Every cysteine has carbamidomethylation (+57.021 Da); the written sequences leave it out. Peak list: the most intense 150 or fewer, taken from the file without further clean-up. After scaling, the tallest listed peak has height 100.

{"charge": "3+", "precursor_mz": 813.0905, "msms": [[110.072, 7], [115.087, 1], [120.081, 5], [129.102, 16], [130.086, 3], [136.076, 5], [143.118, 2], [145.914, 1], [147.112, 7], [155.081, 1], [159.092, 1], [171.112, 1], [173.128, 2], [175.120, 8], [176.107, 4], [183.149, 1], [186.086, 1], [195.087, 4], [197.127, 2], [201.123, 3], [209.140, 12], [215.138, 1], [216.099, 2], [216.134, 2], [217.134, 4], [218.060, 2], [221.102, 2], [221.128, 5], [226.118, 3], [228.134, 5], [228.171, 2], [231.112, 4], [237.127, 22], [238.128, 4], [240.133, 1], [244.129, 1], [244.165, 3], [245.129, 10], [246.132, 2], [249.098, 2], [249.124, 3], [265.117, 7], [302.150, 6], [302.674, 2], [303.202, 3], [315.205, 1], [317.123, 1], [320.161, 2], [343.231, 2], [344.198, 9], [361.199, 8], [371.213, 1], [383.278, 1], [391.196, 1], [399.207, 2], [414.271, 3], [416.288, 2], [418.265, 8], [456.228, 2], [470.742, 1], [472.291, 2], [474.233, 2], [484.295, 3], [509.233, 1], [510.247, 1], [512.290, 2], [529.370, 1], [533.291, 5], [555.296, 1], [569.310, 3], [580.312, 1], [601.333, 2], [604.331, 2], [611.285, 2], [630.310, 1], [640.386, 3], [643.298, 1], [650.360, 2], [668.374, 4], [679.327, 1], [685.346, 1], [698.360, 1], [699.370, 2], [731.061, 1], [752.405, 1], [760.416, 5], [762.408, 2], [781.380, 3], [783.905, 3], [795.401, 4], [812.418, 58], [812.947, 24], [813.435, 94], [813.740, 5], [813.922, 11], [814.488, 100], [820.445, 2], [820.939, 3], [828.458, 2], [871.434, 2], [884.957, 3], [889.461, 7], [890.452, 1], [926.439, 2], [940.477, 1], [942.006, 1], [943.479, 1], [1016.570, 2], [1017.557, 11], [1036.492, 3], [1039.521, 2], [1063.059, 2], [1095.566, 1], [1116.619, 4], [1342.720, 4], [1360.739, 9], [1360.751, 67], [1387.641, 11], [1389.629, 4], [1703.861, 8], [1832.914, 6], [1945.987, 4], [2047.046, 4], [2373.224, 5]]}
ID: FTAATLEHGM(ox)RPPISPKPEWR (90%)
Modifications: oxidation on M10 | Calculated mass: 2436.2372 Da | Intensity explained: 11% | Bonds covered: 10 of 20 | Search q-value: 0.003 | From protein: phosphoenolpyruvate carboxylase (LOC100845336, I1IPB7) | Location: 691-711 | Observed mass: 2436.250 Da
What each peak is: y14 = 1703.861, y2 = 361.199, y1 = 175.120, H immonium = 110.072, b3-18 = 302.150, y15 = 1832.914, F immonium = 120.081, a2 = 221.128, y17 = 2047.046, y16 = 1945.987, b2-18 = 231.112, y6-17 = 795.401, y13^2 = 783.905, b2 = 249.124, b8 = 871.434, b5-18 = 474.233, b3 = 320.161, b4 = 391.196, y5-17 = 698.360, y9^2 = 555.296, W immonium = 159.092

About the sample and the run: The sample analysed here came from Brachypodium distachyon. The protease used was trypsin. Analysis was carried out on Q Exactive HF. Fragment m/z values are singly charged equivalents where a charge could be assigned, and as recorded otherwise.